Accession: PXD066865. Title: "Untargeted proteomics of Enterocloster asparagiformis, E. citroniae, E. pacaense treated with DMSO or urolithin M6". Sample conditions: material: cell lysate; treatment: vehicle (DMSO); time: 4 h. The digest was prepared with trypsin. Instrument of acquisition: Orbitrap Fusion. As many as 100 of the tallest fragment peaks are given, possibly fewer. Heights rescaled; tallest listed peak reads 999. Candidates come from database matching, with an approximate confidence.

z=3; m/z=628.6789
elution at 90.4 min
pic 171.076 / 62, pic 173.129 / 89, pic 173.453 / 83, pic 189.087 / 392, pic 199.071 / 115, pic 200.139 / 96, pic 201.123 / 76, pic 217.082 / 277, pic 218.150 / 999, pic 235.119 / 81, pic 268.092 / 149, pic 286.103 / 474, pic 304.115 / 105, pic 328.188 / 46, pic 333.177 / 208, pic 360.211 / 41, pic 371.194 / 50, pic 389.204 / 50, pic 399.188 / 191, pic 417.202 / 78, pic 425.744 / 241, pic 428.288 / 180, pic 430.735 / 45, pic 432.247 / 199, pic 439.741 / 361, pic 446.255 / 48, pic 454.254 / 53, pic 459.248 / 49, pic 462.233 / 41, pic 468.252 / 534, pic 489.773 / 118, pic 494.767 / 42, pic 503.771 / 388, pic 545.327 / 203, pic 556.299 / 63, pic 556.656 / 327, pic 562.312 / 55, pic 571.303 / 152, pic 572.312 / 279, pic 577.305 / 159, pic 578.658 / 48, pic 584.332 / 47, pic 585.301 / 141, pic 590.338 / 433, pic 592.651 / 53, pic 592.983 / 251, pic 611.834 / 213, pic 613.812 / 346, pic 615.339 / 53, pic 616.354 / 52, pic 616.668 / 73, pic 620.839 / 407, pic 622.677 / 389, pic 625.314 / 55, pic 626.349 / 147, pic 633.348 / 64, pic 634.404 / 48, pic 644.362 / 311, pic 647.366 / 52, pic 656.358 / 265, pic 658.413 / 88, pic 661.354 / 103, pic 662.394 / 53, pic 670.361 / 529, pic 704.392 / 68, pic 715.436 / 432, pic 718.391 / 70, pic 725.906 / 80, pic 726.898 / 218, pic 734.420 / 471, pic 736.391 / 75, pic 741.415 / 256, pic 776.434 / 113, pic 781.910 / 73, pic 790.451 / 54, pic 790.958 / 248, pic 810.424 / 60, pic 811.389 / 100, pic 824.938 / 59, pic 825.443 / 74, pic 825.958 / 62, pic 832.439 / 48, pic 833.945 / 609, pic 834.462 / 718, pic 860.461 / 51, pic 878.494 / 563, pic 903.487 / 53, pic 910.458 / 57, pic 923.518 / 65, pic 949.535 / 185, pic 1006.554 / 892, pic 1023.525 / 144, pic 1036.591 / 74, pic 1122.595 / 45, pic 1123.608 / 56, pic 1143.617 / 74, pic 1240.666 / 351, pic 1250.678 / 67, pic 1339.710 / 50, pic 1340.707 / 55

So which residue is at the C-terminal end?
K, lysine.

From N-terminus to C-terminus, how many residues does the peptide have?
It has 18 residues.

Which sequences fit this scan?
  DTSLKVPHGAYGIIVDAK, 0.99

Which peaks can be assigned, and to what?
m/z 218.150: y2
m/z 333.177: y3
m/z 432.247: y4
m/z 545.327: y5
m/z 658.413: y6
m/z 715.436: y7
m/z 878.494: y8
m/z 949.535: y9
m/z 1006.554: y10
m/z 1143.617: y11
m/z 572.312: y11^2
m/z 1240.666: y12
m/z 620.839: y12^2
m/z 734.420: y14^2
m/z 790.958: y15^2
m/z 556.656: y16^3
m/z 590.338: y17^3
m/z 217.082: b2
m/z 304.115: b3
m/z 417.202: b4
m/z 644.362: b6
m/z 741.415: b7
m/z 439.741: b8^2
m/z 468.252: b9^2
m/z 503.771: b10^2
m/z 585.301: b11^2
m/z 613.812: b12^2
m/z 1339.710: b13
m/z 670.361: b13^2
m/z 726.898: b14^2
m/z 776.434: b15^2
m/z 833.945: b16^2
m/z 200.139: y2-H2O
m/z 201.123: y2-NH3
m/z 611.834: y12-H2O^2
m/z 725.906: y14-NH3^2
m/z 825.958: y16-NH3^2
m/z 199.071: b2-H2O
m/z 286.103: b3-H2O
m/z 399.188: b4-H2O
m/z 626.349: b6-H2O
m/z 860.461: b8-H2O
m/z 430.735: b8-H2O^2
m/z 459.248: b9-H2O^2
m/z 494.767: b10-H2O^2
m/z 661.354: b13-H2O^2
m/z 718.391: b14-NH3^2
m/z 824.938: b16-H2O^2
m/z 189.087: a2
m/z 389.204: a4
m/z 622.677: parent-H2O^3
m/z 235.119: int(PH)
m/z 328.188: int(IVD)
m/z 428.288: int(SLKV)
m/z 825.443: b16-H2O^2 M+1
m/z 1340.707: b13 M+1